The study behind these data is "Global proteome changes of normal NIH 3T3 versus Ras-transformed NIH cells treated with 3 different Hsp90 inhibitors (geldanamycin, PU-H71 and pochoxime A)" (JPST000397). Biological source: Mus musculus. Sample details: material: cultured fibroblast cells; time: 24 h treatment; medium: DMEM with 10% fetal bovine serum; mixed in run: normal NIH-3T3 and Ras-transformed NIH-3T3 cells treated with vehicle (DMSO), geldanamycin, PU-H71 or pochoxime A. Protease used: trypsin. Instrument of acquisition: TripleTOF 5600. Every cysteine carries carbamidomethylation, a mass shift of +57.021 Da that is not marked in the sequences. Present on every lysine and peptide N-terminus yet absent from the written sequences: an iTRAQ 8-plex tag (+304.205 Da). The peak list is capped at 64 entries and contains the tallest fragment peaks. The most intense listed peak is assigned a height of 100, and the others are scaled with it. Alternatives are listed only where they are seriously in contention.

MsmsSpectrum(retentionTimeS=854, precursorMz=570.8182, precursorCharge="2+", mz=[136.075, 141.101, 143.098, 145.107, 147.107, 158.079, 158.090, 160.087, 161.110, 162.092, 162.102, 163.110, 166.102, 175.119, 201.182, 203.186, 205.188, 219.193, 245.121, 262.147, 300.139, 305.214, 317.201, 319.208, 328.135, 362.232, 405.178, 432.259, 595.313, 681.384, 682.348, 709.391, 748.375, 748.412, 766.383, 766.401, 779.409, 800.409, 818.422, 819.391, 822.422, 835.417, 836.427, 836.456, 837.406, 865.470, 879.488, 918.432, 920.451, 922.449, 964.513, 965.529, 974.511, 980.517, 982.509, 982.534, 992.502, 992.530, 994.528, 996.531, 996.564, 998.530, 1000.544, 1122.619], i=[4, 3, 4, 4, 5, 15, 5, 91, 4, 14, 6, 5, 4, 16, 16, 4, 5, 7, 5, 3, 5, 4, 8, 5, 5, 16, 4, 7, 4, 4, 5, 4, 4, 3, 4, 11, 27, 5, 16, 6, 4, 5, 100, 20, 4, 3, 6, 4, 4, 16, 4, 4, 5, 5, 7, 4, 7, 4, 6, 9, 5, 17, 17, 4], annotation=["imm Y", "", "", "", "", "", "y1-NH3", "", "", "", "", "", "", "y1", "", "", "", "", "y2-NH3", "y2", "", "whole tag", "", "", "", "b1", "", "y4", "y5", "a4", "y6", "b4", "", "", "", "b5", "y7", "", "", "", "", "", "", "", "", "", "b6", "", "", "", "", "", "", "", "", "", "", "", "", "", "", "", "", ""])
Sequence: GPSYGLSR
Assignment confidence: near certain
Modified residues: only the fixed ones
Calculated monoisotopic mass: 1139.6242 Da
Mass error: -2.0 ppm
Bond coverage: 7 of 7
Order taken from the database: none